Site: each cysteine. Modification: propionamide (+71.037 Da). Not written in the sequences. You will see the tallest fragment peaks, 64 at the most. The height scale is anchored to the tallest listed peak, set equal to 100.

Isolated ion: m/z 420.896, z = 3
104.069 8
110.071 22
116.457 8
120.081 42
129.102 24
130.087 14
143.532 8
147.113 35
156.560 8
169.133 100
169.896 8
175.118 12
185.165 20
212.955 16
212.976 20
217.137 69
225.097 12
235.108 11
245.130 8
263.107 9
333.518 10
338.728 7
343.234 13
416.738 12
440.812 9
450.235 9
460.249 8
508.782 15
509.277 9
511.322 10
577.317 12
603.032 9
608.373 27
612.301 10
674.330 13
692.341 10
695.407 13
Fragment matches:
m/z 147.113: y1 +K
m/z 343.234: y3 +PV
m/z 511.322: y5 +PA
m/z 608.373: y6 +P
m/z 695.407: y7 +S
m/z 416.738: y8(2+) +H
m/z 460.249: y9(2+) +S
m/z 508.782: y10(2+) +P
m/z 245.130: b2 +LM
m/z 129.102: y1-H2O
m/z 130.087: y1-NH3
m/z 217.137: a2
m/z 110.071: Imm-H
Likeliest peptide: LMPSHSPPAPVK (99%)
Matched intensity: 42%
Bond coverage: 8 of 11
Species: Bos taurus
Residues whose order the peaks leave open: L1-M2, P8-A9, P10-V11

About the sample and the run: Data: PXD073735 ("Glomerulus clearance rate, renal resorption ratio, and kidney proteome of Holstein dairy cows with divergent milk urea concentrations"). Sample origin: Bos taurus. Experimental condition: strain: German Holstein; material: kidney cortex and medulla; medium: total mixed ration, 15% crude protein. Cleavage enzyme: trypsin. Instrument: Q Exactive HF.